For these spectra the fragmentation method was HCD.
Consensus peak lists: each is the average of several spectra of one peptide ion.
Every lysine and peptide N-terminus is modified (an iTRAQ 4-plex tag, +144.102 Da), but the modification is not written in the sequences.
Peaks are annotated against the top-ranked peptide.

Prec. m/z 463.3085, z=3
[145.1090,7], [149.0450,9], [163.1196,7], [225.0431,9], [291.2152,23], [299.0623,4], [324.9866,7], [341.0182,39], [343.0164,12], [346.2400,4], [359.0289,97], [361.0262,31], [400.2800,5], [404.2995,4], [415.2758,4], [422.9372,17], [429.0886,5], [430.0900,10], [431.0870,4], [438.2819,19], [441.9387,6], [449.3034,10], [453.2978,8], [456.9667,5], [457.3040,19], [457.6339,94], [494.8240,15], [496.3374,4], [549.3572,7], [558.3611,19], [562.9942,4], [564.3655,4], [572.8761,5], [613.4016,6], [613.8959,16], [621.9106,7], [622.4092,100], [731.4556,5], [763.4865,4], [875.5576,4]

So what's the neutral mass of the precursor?
Result 1386.904 Da; calc: (m/z − 1.00728) × 3.

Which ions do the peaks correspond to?
145.1090 tag ion, 291.2152 y1, 346.2400 y4^2, 400.2800 b2, 438.2819 y6^2, 457.3040 precursor-H2O^3, 457.6339 precursor-NH3^3, 494.8240 y7^2, 496.3374 b3-NH3, 549.3572 b8^2, 564.3655 y8-NH3^2, 572.8761 y8^2, 875.5576 y6

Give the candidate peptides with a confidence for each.
  VRLPSGAKK: 99%

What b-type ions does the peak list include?
b2 and b8.

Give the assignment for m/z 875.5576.
The signal at m/z 875.5576 corresponds to y6, namely the last 6 residues (PSGAKK), charge 1+.